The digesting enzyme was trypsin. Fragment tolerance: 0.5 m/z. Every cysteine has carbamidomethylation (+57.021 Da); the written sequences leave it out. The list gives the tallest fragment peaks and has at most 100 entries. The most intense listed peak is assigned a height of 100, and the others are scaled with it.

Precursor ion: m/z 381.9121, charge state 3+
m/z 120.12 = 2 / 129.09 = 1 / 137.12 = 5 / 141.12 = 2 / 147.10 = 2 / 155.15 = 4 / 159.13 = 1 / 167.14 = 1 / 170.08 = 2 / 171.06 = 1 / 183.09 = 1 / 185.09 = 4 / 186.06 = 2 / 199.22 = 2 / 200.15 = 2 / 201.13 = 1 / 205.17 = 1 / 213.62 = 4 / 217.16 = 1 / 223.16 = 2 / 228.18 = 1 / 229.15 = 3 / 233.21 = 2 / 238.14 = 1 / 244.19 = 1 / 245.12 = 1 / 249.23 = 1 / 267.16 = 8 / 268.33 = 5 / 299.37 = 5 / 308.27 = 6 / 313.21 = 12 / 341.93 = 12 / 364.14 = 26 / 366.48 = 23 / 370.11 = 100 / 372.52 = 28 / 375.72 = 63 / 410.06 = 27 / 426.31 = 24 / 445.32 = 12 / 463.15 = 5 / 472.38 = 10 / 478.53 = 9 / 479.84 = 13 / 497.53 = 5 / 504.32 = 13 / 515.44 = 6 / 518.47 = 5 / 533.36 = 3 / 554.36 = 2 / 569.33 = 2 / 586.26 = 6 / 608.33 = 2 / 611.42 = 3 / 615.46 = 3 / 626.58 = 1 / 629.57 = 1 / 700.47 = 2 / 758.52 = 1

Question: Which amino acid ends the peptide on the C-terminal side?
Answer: Arginine, i.e. R.

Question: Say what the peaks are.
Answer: y1 +R(+10) = 185.09, y2 +Q = 313.21, y3 +L = 426.31, y3++ = 213.62, y4 +Q = 554.36, y5 +G = 611.42, y8++ +K(+8)LF = 504.32, b2++ +K(+8)K(+8) = 137.12, b4 +LF = 533.36, b4++ = 267.16, b4-H2O = 515.44, b6-H2O = 700.47, parent-H2O+++ = 375.72

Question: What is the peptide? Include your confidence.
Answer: K(+8)K(+8)LFGQLQR(+10) (confidence 0.99)

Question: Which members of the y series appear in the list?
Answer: y1, y2, y3, y4, y5 and y8.

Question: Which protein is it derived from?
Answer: PTS system glucose-specific EIICBA component (ptsG, A6QDH3), residues 3 to 11; number of other genes with the same peptide: 1.

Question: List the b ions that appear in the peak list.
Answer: b2 and b4.